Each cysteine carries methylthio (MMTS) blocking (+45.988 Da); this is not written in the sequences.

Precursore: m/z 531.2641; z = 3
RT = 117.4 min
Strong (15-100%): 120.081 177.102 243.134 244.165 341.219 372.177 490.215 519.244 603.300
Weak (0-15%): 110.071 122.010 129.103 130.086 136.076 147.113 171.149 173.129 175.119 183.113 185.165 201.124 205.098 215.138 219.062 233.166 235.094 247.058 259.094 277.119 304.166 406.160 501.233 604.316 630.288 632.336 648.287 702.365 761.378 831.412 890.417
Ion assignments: y1 = 147.113 | y2 = 244.165 | y3 = 341.219 | y4 = 490.215 | y5 = 603.300 | y6 = 702.365 | y7 = 831.412 | b2 = 243.134 | b3 = 372.177 | b4 = 519.244 | b5 = 632.336 | b6 = 761.378 | b7 = 890.417 | y1-H2O = 129.103 | y1-NH3 = 130.086 | b4-H2O = 501.233 | a2 = 215.138 | int CP-CO = 219.062 | int CP = 247.058 | int EE = 259.094 | int EF = 277.119 | int EEF = 406.160 | imm F = 120.081
ID: IEEFLEEVLCPPK
Certainty: 99%
Chemical formula: C72H114N14O22S2 | Calculated mass: 1590.7674 Da | Precursor mass error: +2.0 ppm | Intensity explained: 76% | Bonds covered: 11 of 12 | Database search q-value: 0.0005 | Organism: Rattus norvegicus | Stretches of unproven order: I1-E2

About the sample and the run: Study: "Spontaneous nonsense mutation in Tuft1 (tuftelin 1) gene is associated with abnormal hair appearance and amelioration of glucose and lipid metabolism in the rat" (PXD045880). Sample organism: Rattus norvegicus. Liver powder solubilised in 1% SDS, reduced with TCEP, alkylated with MMTS, SP4 cleanup, Lys-C/trypsin digestion, C18 desalting; 50 cm C18 nanoLC, 120 min gradient, Orbitrap Exploris 480 DDA with FAIMS (-40/-60 V). Protease for the digest: trypsin. Data were collected with HCD fragmentation on Orbitrap Exploris 480.